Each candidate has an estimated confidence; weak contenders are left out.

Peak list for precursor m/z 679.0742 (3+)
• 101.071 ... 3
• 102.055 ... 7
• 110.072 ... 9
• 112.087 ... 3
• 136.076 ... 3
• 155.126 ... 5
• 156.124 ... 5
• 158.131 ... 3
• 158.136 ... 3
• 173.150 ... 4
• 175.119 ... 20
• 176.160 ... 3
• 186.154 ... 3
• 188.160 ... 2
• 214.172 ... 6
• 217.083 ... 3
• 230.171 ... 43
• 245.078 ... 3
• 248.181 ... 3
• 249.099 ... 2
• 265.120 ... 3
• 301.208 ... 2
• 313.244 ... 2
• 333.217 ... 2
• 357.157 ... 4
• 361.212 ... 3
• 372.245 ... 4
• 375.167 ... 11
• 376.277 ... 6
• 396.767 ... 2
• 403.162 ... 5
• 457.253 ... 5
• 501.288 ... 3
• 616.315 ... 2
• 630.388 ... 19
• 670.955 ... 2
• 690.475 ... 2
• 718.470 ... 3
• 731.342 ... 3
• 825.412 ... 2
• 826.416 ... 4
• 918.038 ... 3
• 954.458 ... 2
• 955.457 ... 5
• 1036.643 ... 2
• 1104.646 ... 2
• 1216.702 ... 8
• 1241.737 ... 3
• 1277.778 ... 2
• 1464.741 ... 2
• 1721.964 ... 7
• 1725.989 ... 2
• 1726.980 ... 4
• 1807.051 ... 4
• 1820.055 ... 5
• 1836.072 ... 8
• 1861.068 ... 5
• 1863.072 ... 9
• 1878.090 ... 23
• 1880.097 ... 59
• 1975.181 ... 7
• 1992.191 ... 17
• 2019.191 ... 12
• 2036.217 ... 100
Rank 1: (+229.16)-MK(+229.16)TPFGK(+229.16)TPGQR - highly likely, 90%
Chemical formula: C83[13C]12H158N21[15N]3O22S; Monoisotopic mass: 2034.2017 Da; Intensity explained: 18%; Bond coverage: 5 of 11; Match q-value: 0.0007; Protein: Spindlin-1 (SPIN1, Q9Y657); Position in protein: 1-12; Species: Homo sapiens; Observed mass: 2034.201 Da
Assigned peaks: y1 (175.119) | y4 (457.253) | y9 (1216.702) | b1 (361.212) | b2 (718.470) | a1 (333.217) | a2 (690.475) | imm(Q) (101.071) | imm(R-NH3) (112.087) | cleaved tag (230.171)

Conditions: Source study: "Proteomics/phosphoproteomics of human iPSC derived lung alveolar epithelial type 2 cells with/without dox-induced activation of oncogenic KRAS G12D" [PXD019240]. Biological source: Homo sapiens. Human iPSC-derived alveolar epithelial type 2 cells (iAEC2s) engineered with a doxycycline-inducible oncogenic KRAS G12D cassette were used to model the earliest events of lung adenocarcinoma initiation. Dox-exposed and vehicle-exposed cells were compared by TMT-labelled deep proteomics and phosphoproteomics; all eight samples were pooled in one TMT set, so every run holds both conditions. Protease for the digest: trypsin. Measurements were performed with Q Exactive HF-X as the instrument. Processing: isotope clusters collapsed and converted to charge 1; other peaks left as measured.